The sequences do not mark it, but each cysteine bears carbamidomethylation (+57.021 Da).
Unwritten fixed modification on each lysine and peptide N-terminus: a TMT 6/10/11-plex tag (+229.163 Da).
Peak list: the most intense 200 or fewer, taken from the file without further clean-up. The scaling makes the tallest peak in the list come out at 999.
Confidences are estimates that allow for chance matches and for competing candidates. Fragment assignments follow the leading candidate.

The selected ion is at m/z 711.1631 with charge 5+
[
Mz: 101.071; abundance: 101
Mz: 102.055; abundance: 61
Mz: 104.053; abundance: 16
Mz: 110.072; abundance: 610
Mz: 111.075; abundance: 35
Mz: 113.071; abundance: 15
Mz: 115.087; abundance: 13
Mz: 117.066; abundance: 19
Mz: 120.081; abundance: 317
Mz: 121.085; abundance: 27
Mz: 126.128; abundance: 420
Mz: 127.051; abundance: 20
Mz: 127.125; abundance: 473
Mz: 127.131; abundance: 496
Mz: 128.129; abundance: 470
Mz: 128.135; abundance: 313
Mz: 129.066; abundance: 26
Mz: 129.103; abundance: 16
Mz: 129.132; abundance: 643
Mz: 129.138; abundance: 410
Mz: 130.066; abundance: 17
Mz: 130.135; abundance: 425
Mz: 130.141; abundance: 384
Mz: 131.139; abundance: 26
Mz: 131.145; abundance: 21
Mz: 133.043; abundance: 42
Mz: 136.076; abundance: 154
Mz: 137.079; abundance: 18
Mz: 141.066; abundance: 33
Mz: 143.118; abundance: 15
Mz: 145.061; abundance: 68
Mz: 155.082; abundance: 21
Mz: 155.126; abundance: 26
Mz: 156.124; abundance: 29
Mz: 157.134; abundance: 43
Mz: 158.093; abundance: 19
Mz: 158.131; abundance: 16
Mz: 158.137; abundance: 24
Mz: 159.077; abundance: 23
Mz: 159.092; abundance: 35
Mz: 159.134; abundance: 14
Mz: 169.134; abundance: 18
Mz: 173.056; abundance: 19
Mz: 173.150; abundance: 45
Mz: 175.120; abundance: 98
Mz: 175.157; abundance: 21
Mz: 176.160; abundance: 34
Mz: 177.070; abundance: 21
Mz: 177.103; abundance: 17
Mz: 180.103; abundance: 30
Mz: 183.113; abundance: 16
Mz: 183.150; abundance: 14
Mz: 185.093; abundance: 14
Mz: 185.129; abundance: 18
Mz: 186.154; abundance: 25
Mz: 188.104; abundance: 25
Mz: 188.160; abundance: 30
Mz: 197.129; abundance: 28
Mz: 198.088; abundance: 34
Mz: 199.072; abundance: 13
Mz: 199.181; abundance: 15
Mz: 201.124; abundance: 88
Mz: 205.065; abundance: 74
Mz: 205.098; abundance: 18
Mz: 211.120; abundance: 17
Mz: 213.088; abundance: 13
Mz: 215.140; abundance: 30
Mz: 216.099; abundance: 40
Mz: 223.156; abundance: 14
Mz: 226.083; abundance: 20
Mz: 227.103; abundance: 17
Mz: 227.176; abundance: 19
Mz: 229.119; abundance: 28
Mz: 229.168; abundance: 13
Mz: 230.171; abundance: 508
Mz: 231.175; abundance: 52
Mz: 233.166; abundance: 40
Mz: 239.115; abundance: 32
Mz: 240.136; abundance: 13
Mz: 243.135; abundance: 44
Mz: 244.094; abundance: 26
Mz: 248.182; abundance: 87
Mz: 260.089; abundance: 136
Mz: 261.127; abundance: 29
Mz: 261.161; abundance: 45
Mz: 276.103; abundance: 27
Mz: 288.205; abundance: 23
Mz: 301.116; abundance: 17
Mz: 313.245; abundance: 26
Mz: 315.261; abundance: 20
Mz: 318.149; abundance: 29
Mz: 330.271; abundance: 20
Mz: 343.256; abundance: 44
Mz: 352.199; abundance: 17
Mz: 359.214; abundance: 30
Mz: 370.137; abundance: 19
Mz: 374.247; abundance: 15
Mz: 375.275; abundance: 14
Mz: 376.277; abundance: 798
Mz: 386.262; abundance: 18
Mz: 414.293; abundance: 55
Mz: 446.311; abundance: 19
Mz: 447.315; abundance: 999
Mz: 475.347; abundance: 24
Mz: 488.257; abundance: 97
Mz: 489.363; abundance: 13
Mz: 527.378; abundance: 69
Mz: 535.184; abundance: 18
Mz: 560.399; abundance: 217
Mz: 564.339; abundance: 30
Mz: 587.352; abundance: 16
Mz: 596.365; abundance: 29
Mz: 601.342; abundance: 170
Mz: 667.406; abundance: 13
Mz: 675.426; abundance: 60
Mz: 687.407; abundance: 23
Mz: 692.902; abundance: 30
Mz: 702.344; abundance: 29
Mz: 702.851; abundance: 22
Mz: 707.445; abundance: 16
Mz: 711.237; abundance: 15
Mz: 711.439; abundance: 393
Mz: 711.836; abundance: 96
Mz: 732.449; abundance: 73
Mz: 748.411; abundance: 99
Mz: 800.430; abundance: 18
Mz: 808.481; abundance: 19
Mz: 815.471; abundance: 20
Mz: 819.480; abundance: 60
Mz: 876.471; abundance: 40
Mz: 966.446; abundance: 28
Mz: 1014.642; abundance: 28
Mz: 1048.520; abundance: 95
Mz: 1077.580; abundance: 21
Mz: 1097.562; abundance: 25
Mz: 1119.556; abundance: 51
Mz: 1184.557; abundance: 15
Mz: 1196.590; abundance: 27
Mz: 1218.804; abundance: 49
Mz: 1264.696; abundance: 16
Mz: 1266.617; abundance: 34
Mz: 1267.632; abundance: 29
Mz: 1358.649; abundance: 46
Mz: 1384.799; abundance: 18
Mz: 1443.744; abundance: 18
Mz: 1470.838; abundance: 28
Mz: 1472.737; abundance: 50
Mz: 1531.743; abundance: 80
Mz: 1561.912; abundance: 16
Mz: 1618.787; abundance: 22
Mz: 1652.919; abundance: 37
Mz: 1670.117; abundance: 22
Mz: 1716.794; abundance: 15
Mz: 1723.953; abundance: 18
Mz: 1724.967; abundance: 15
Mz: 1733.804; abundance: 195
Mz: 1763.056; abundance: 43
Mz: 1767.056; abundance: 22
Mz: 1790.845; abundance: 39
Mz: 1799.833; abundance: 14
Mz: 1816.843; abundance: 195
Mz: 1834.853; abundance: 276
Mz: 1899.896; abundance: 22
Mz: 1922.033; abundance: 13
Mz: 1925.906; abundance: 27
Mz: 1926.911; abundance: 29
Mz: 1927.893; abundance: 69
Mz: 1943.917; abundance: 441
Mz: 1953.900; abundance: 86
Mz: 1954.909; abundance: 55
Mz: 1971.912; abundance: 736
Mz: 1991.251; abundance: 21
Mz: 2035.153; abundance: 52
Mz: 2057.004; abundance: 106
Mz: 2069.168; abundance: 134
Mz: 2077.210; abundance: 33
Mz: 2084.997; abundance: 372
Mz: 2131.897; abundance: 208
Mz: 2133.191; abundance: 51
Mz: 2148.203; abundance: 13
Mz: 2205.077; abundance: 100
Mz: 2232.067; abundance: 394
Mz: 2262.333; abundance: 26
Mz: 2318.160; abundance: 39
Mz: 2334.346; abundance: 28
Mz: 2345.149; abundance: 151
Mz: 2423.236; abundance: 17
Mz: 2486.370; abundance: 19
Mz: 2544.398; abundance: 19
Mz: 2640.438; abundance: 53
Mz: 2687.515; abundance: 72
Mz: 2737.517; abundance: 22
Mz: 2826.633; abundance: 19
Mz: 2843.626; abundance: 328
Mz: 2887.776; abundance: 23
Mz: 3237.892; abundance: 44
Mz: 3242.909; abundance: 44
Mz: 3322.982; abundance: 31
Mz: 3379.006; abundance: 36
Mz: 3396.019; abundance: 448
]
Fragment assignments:
m/z 376.277: y1
m/z 447.315: y2
m/z 560.399: y3
m/z 675.426: y4
m/z 732.449: y5
m/z 819.480: y6
m/z 359.214: b1
m/z 488.257: b2
m/z 601.342: b3
m/z 748.411: b4
m/z 876.471: b5
m/z 1048.520: b7
m/z 1119.556: b8
m/z 1266.617: b9
m/z 702.344: b10^2+
m/z 1531.743: b11
m/z 1618.787: b12
m/z 1733.804: b13
m/z 1834.853: b14
m/z 1971.912: b15
m/z 2084.997: b16
m/z 2232.067: b17
m/z 2345.149: b18
m/z 1816.843: b14-H2O
m/z 1953.900: b15-H2O
m/z 1358.649: b22-NH3^2+
m/z 1943.917: a15
m/z 2057.004: a16
m/z 117.066: internal-SG-CO
m/z 127.051: internal-SG-H2O
m/z 129.066: internal-GA
m/z 141.066: internal-AS-H2O
m/z 145.061: internal-SG
m/z 157.134: internal-LA-CO
m/z 159.077: internal-AS
m/z 173.056: internal-GD
m/z 177.070: internal-M(ox)G-CO
m/z 185.129: internal-LA
m/z 188.104: internal-QS-CO
m/z 198.088: internal-QS-H2O
m/z 199.181: internal-II-CO
m/z 201.124: internal-DL-CO
m/z 205.065: internal-M(ox)G
m/z 211.120: internal-TH-CO
m/z 215.140: internal-EL-CO
m/z 216.099: internal-QS
m/z 227.176: internal-II
m/z 229.119: internal-DL
m/z 233.166: internal-LF-CO
m/z 239.115: internal-TH
m/z 243.135: internal-EL
m/z 244.094: internal-GDA
m/z 260.089: internal-SGD
m/z 261.127: internal-IM(ox)
m/z 261.161: internal-LF
m/z 276.103: internal-M(ox)GA
m/z 301.116: internal-QGD
m/z 318.149: internal-IM(ox)G
m/z 352.199: internal-THI
m/z 374.247: internal-IFI
m/z 101.071: Q immonium
m/z 102.055: E immonium
m/z 104.053: M immonium
m/z 110.072: H immonium
m/z 120.081: F immonium
m/z 230.171: whole tag
m/z 126.128: tag reporter
m/z 127.125: tag reporter
m/z 127.131: tag reporter
m/z 128.129: tag reporter
m/z 128.135: tag reporter
m/z 129.132: tag reporter
m/z 129.138: tag reporter
m/z 130.135: tag reporter
m/z 130.141: tag reporter
m/z 131.139: tag reporter
m/z 131.145: tag reporter
m/z 111.075: H immonium isotope
m/z 121.085: F immonium isotope
m/z 231.175: whole tag isotope
m/z 702.851: b10^2+ isotope
m/z 1954.909: b15-H2O isotope
Likeliest peptide: EELFQGDAFHQSDTHIFIIM(ox)GASGDLAK
Conf.: 0.99
Formula: C153[13C]8H245N37[15N]2O49S | Theoretical neutral mass: 3550.7808 Da | Explained intensity: 73% | Taxon: Homo sapiens | Neutral mass: 3550.779 Da

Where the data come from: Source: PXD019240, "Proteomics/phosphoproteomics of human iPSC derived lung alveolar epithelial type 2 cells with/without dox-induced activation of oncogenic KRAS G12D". Source organism: Homo sapiens. Peptides were produced with trypsin as the protease. The mass spectrometer used for acquisition was Q Exactive HF-X. These are deconvoluted peaks, so an ion of higher charge, the precursor included, can appear at its 1+ m/z.